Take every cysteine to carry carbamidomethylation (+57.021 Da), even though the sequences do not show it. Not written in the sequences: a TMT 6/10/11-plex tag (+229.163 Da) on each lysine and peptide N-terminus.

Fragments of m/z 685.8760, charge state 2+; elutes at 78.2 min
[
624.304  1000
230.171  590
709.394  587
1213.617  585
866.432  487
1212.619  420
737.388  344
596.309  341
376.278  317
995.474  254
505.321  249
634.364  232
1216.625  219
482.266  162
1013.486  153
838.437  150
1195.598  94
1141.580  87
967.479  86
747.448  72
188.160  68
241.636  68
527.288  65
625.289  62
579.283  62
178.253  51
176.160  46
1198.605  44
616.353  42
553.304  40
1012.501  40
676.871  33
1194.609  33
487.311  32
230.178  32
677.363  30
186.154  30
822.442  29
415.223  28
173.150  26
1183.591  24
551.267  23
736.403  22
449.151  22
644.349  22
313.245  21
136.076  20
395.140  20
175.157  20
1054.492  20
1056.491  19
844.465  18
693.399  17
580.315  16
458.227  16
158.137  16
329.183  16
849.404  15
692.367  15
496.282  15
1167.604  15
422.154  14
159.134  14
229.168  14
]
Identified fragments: 376.278 = y1 +K, 505.321 = y2 +E, 634.364 = y3 +E, 737.388 = b4, 866.432 = b5 +E, 995.474 = b6 +E, 487.311 = y2-H2O, 616.353 = y3-H2O, 709.394 = a4, 838.437 = a5, 967.479 = a6, 676.871 = precursor-H2O 2+, 677.363 = precursor-NH3 2+, 230.171 = intact tag
What it could be:
  W(+3.99)AM(+15.99)VEEK | 85%
  something unlisted | 15%
PTMs: oxidation to kynurenine on W1 and oxidation on M3 | Elemental formula: C55[13C]8H101N11[15N]2O18S | Mass error: +4.2 ppm | Bond coverage: 3 of 6 | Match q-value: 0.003 | Protein: Prokaryotic membrane lipoprotein lipid attachment site profile (Dhaf_3107, B8G069) | Species: Desulfitobacterium hafniense | Precursor neutral mass: 1369.737 Da

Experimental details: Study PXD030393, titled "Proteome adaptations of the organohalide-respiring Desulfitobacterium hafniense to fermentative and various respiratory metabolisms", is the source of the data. The specimen is from Desulfitobacterium hafniense DCB-2. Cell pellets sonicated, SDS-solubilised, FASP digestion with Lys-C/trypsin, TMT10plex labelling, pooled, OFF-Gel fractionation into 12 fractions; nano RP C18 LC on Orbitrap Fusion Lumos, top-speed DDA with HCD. The sample: strain: DCB-2; material: cells; extract: OFF-Gel peptide fraction; fraction: 02. Digested with trypsin. These are HCD spectra acquired on Orbitrap Fusion Lumos.